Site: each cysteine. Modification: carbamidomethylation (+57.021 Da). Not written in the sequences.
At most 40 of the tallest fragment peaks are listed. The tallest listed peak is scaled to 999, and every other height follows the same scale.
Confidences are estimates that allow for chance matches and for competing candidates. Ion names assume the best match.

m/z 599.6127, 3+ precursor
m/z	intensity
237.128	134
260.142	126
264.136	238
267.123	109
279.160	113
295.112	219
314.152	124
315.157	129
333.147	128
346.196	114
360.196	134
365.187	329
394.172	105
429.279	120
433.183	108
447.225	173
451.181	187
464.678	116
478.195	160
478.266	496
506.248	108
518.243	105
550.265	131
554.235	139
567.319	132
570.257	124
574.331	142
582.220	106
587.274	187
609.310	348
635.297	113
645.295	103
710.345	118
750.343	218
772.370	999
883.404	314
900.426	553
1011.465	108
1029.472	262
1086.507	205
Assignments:
a2: 237.128
y2-H2O: 260.142
int(YM): 295.112
y3: 365.187
int(ADFL): 447.225
b4: 451.181
int(GEQY): 478.195
y4: 478.266
y5: 609.310
b7-H2O: 750.343
y6: 772.370
y7-NH3: 883.404
y7: 900.426
y8-H2O: 1011.465
y8: 1029.472
y9: 1086.507
Best hit: TYADFLGEQYMISMK - 99%
Modifications: none; Elemental formula: C81H121N17O25S2; Calculated mass: 1795.8161 Da; Precursor mass error: +0.1 ppm; Backbone bonds with an ion: 8 of 14; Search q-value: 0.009; Source protein: Serotransferrin (tfa, A0A8D0AFZ3); Precursor neutral mass: 1795.816 Da; Order taken from the database: T1-D4, F5-L6, S13-K15

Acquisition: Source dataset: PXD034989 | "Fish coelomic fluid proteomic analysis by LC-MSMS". The peptides come from proteins digested with trypsin. Run on timsTOF Pro.